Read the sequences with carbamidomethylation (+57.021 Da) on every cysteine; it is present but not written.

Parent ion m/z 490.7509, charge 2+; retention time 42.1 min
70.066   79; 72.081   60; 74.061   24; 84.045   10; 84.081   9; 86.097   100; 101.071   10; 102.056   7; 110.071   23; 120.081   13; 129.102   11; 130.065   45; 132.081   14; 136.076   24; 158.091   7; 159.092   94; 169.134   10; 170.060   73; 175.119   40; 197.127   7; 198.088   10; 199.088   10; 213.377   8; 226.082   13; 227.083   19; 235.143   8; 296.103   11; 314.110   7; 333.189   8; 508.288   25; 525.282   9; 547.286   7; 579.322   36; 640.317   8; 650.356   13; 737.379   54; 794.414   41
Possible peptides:
1. WGSAAGYLR 0.99
Mods: none
Formula: C45H65N13O12
Bond coverage: 5 of 8
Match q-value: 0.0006
Assignments:
m/z 86.097: imm(L/I)
m/z 136.076: imm(Y)
m/z 158.091: y1-NH3
m/z 159.092: imm(W)
m/z 175.119: y1
m/z 508.288: y4
m/z 579.322: y5
m/z 650.356: y6
m/z 794.414: y8

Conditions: Species of origin: Microbacterium sp. Sample details: strain: HG3. Protease: trypsin. Instrument = Q Exactive HF.